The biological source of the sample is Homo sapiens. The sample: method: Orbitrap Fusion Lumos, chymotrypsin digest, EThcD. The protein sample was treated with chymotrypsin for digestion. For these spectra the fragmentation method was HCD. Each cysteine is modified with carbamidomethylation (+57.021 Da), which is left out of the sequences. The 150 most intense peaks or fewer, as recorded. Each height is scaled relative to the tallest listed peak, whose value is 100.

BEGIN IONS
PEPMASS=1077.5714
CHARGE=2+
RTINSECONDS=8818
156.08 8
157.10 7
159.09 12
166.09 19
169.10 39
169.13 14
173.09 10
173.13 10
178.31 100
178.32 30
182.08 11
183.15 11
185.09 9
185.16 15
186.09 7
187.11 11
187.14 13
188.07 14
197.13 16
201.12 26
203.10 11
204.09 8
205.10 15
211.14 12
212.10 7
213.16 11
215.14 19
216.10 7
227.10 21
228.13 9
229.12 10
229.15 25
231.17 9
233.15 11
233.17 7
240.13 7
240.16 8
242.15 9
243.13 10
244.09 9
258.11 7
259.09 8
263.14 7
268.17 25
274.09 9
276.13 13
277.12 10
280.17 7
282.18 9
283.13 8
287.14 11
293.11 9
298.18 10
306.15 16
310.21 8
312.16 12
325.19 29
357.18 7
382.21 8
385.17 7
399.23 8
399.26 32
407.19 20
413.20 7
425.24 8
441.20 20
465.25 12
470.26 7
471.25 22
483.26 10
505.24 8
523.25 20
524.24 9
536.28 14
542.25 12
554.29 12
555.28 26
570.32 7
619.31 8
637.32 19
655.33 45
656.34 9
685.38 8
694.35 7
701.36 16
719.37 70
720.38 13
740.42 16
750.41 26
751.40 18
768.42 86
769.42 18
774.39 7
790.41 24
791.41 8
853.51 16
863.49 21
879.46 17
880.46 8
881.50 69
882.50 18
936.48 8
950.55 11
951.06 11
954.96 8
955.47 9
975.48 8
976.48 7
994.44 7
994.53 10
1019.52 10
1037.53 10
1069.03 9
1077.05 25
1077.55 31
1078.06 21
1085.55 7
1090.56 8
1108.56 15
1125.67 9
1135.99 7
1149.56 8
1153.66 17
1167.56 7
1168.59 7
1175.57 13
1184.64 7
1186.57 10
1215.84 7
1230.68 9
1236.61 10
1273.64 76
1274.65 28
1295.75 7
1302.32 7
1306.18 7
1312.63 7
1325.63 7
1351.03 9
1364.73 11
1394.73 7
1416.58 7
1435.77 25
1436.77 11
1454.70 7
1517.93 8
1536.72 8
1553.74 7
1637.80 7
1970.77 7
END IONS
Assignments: b7 = 768.42, y13 = 1273.64, y7 = 719.37, b8 = 881.50, b6 = 655.33, internal PVQ = 325.19, y13 iso1 = 1274.65, b7-H2O = 750.41, internal PTGEVA = 555.28, internal VAP = 268.17, b14 = 1435.77, y8 = 790.41, b8-H2O = 863.49, y5 = 523.25, internal PVDE = 441.20, b6-H2O = 637.32, y1 = 166.09, b7-H2O iso1 = 751.40, b7 iso1 = 769.42, b8 iso1 = 882.50, y7-H2O = 701.36, a8 = 853.51, a7 = 740.42, y7 iso1 = 720.38, b2 = 211.14, internal PVDET = 542.25, internal PVD = 312.16, b5 = 554.29, a2 = 183.15, b13 = 1364.73, internal QGT = 287.14, b14 iso1 = 1436.77, internal PVQGT = 483.26, b6 iso1 = 656.34, internal PVQG = 382.21, b3 = 310.21, b4 = 425.24, y5-H2O = 505.24, y8 iso1 = 791.41, internal PTGE = 385.17, internal GEVA = 357.18
Match: LPVDETLIPTGEVAPVQGTAF (prob. 0.99)
Modifications: none
Elemental formula: C98H156N22O32
Calculated mass: 2153.1256 Da
Precursor mass error: +1.2 ppm
Explained intensity: 41%
Protein match: Galactose mutarotase (GALM, Q96C23)
Protein positions: 202-222
Species: Homo sapiens